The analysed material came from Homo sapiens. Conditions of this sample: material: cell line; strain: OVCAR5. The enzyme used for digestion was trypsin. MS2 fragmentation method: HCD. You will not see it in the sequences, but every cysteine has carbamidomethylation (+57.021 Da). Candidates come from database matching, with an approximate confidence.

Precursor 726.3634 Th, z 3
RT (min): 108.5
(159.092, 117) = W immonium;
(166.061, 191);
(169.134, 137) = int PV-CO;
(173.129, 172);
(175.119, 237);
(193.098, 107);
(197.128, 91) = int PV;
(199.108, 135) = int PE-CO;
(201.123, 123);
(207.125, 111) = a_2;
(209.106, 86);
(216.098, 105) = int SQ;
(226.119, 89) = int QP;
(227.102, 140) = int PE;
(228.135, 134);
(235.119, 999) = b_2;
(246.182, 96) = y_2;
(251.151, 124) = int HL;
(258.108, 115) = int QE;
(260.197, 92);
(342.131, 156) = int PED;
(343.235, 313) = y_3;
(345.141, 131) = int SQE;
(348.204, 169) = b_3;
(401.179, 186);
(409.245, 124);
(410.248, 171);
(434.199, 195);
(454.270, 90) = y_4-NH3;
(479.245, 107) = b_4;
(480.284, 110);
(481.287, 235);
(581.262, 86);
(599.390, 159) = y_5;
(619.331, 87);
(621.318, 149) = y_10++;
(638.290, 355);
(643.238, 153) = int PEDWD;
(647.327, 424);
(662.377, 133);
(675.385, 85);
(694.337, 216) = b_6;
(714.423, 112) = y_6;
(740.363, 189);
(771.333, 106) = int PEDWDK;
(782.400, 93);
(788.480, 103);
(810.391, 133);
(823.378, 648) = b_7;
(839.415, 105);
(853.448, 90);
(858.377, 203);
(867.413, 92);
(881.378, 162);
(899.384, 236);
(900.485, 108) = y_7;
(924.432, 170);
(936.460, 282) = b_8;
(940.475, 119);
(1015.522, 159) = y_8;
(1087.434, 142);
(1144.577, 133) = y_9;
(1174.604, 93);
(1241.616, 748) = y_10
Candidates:
1. PHLMSQELPEDWDKQPVK (99%)
Molecular formula: C97H149N25O30S; Theoretical neutral mass: 2176.0623 Da; Precursor mass error: +2.8 ppm; Protein match: Protein disulfide-isomerase (P4HB, P07237); Residues: 353-370; Taxon: Homo sapiens